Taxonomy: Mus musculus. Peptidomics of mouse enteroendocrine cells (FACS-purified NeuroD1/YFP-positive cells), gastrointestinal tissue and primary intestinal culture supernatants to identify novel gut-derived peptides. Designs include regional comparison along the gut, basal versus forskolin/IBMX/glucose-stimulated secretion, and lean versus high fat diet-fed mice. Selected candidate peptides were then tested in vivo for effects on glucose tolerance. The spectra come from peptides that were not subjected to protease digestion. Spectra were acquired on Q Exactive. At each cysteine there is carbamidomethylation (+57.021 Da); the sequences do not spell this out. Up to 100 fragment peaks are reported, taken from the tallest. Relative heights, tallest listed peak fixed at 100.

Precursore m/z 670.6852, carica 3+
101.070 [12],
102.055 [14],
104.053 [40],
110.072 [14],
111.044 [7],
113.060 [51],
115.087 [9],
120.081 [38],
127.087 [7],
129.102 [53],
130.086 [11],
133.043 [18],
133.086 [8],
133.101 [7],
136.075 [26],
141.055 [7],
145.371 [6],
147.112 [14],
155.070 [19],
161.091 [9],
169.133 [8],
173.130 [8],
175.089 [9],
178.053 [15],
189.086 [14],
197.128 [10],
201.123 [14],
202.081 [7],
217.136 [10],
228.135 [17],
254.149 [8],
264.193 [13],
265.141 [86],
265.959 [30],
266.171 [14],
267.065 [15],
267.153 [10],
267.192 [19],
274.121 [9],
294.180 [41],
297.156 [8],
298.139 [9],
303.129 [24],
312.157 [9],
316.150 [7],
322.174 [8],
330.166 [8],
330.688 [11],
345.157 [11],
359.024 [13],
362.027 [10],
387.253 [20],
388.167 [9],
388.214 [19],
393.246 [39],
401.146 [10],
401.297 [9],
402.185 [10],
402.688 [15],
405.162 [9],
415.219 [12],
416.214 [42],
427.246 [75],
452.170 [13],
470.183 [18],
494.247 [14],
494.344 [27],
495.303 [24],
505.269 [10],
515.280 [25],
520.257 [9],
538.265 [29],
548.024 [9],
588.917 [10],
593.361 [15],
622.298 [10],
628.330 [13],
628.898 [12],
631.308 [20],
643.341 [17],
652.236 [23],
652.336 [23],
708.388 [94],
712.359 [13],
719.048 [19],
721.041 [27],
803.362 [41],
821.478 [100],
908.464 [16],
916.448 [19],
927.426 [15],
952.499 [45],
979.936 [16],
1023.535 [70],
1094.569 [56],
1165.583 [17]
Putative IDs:
1. TSNIVQCLAAMLDTVVFK (0.99)
Mods: only the fixed ones
Calculated monoisotopic mass: 2009.0326 Da
Mass error: +0.6 ppm
Matched intensity: 47%
Bond coverage: 15 of 17
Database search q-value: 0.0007
Precursor neutral mass: 2009.034 Da
Stretches of unproven order: T1-S2, T14-V15
Annotation:
ion	m/z
y1+	147.112
y2+	294.180
y3+	393.246
y3++	197.128
y5+	593.361
y6+	708.388
y7+	821.478
y8+	952.499
y9+	1023.535
y10+	1094.569
b2+	189.086
b3+	303.129
b4+	416.214
b5+	515.280
b6+	643.341
b7+	803.362
b8+	916.448
y1-H2O+	129.102
y1-NH3+	130.086
a2+	161.091
a4+	388.214
AAM internal	274.121
DTV-H2O internal	298.139
DTV internal	316.150
LDT internal	330.166
CLA internal	345.157
DTVV internal	415.219
immonium Q	101.070
immonium M	104.053
immonium F	120.081
immonium C(cam)	133.043